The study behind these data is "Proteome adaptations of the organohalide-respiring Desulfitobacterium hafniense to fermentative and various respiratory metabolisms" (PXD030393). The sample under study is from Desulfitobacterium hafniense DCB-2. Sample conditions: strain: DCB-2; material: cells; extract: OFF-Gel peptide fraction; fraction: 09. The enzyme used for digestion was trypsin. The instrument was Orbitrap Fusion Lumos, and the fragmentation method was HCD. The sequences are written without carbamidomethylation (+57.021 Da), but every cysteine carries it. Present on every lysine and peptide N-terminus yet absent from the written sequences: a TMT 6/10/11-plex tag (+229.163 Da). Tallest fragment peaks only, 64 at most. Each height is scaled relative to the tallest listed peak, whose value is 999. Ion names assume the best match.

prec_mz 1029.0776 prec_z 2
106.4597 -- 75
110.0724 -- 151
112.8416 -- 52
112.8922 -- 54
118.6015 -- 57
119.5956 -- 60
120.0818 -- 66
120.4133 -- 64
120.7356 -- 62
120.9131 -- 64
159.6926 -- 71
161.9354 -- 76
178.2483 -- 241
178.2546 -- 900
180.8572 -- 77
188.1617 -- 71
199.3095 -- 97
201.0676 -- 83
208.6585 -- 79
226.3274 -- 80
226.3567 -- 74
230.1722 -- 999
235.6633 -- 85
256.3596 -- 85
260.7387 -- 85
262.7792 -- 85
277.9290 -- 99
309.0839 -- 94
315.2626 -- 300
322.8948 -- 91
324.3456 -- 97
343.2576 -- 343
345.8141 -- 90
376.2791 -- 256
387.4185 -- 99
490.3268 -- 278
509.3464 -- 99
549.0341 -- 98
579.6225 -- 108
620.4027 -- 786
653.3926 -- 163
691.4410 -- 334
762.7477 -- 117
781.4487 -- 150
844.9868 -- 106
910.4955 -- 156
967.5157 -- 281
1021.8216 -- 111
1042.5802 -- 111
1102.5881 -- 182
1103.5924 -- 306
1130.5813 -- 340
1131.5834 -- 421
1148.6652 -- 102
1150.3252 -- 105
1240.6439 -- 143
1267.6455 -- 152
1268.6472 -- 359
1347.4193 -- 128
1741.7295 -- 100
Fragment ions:
  230.1722 whole tag
  620.4027 y3+
  1131.5834 b7+ iso1
  343.2576 b1+
  1130.5813 b7+
  691.4410 y4+
  315.2626 a1+
  967.5157 b6+
  490.3268 b2+
  376.2791 y1+
  1102.5881 a7+
  653.3926 b3+
  910.4955 b5+
  1267.6455 b8+
  110.0724 imm(H)
  781.4487 b4+
  120.0818 imm(F)
Peptide call: IFYQEGYHVAPFK
Confidence in the match: high, 99%
Calculated monoisotopic mass: 2056.1188 Da
Error: +10.6 ppm
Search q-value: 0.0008
Protein: Cobyric acid synthase (cobQ, B8G242)
Precursor neutral mass: 2056.141 Da